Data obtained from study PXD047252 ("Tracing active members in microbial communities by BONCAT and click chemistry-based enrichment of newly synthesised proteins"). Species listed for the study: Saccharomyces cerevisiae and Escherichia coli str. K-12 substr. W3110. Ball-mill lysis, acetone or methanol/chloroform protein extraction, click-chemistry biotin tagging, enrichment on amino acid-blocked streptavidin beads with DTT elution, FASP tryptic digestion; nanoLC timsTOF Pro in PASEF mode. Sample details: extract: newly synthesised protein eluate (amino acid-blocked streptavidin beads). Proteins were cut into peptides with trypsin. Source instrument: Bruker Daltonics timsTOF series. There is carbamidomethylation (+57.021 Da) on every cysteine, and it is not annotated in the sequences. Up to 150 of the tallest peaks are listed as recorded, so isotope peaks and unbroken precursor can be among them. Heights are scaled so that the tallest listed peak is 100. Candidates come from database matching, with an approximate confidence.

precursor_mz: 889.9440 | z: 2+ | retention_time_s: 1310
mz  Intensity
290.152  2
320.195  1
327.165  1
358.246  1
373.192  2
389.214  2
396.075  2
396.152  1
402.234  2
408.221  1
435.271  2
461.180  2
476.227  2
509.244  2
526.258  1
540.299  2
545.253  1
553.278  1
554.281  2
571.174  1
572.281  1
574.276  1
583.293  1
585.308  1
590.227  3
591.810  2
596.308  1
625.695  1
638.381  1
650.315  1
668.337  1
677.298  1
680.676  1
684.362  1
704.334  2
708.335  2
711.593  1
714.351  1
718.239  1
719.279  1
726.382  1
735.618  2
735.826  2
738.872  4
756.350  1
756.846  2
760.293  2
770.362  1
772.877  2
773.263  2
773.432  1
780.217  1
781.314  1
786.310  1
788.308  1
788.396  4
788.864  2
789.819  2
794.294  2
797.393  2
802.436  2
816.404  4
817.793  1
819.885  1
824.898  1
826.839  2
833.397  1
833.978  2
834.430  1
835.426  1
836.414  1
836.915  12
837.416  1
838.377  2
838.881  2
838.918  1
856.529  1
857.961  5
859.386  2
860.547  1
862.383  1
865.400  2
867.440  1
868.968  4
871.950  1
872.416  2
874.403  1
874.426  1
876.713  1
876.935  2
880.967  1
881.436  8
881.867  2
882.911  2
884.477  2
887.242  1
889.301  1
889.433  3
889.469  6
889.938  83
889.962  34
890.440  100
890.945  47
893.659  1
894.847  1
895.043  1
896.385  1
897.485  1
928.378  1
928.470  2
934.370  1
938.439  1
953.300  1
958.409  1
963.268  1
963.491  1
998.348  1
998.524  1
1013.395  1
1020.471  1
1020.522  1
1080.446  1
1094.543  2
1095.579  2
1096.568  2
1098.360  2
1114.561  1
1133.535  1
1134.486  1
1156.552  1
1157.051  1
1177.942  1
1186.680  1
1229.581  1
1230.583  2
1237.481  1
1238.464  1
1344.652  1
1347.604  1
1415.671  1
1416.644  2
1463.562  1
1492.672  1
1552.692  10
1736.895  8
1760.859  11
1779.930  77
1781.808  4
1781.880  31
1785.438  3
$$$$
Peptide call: ILHADHEQNASTSTVR
Estimated probability: 0.35
Alternatives: n/a
Peak identities: 835.426 (y8) | 963.491 (y9) | 1229.581 (y11) | 1415.671 (y13) | 708.335 (y13++) | 1552.692 (y14) | 833.397 (y15++) | 435.271 (b4) | 816.404 (b7) | 824.898 (y15-NH3++) | 650.315 (b12-H2O++) | 881.436 (precursor-NH3++) | 889.938 (precursor++) | 890.440 (precursor++ isotope) | 890.945 (precursor++ 2nd isotope) | 1230.583 (y11 isotope)